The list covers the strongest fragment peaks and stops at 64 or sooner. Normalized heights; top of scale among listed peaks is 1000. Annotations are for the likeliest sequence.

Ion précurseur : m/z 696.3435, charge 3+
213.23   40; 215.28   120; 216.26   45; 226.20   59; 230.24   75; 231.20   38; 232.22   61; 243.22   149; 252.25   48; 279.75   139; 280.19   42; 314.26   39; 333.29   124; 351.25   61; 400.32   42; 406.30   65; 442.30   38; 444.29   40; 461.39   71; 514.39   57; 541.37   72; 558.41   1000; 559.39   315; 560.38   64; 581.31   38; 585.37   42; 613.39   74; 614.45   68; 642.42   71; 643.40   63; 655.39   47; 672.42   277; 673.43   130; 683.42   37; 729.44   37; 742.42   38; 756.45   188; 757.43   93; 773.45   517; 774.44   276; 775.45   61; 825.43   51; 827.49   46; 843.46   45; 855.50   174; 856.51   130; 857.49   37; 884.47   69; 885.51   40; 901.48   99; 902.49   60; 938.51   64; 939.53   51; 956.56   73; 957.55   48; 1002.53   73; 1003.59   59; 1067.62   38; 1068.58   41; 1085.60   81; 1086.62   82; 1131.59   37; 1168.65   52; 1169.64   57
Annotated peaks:
a2 or y2-17: 215.28
y2: 232.22
b2: 243.22
y5^2: 279.75
y3: 333.29
b3: 406.30
y4-17: 444.29
y4: 461.39
y5-17: 541.37
y5: 558.41
y5 M+1: 559.39
b5: 642.42
y6-17: 655.39
y6: 672.42
y6 M+1: 673.43
y7: 773.45
y7 M+1: 774.44
a7: 827.49
b7: 855.50
y8-17: 884.47
y8-17 M+1: 885.51
y8: 901.48
y8 M+1: 902.49
b8-18: 938.51
b8: 956.56
b8 M+1: 957.55
y9: 1002.53
y9 M+1: 1003.59
b9-18: 1067.62
b9-17: 1068.58
b9: 1085.60
y10: 1131.59
b10-18: 1168.65
b10-17: 1169.64
Candidate: IEYVHNVTETQTNPQTGR (99%)
Mods: none | Elemental formula: C88H139N27O32 | Theoretical neutral mass: 2086.0079 Da | Backbone bonds with an ion: 13 of 17 | Protein: Lipoprotein (Tery_0260, Q119T0) | Residues: 119-136 | Species: Trichodesmium erythraeum | Neutral mass: 2086.009 Da | Order taken from the database: I1-E2, V4-H5, N6-V7, G17-R18

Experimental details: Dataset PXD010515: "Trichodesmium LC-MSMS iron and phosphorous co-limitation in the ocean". The biological source of the sample is Trichodesmium erythraeum IMS101. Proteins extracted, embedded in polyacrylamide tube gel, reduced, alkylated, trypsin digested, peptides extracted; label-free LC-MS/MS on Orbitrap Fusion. Sample conditions: strain: IMS101. Protein cleavage by trypsin. Spectra were acquired on Orbitrap Fusion. Fragment m/z values are accurate only to about 0.5.